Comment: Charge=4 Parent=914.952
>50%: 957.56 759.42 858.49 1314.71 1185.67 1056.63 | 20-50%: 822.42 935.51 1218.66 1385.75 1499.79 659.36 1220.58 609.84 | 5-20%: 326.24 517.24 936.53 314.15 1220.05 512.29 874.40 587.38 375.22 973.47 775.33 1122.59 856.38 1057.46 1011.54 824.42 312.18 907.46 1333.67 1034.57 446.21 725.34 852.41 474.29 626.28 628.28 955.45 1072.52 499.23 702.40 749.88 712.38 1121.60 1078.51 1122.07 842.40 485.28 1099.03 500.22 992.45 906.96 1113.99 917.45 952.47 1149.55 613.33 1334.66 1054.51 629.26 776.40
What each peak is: 312.18: y2 +HR | 512.29: y4 +SI | 659.36: y5 +F | 822.42: y6 +Y | 935.51: y7 +L | 1034.57: y8 +V | 1121.60: y9 +S | 1218.66: y10 +P | 609.84: y10++ | 1333.67: y11 +D | 326.24: b3 +VLI | 1220.05: b21++ | 1122.59: y9 isotope
Assignment: VLIVDWDVHHGQGTQFTFDQDPSVLYFSIHR, probability 90%
Formula: C169H242N44O48 | Calculated mass: 3655.7848 Da | Intensity explained: 23% | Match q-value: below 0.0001 | From protein: Protein deacetylase HDAC6 (HDAC6, Q9UBN7) | Protein's organism: Homo sapiens | Stretches of unproven order: V1-I3, V4-Q20, S28-I29, H30-R31

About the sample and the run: The sample was obtained from Homo sapiens. The sample: strain: HEK293; material: cell lysate; extract: GFP-Trap affinity pull-down. For digestion, trypsin was used. Mass spectrometer Q Exactive HF-X, fragmentation HCD.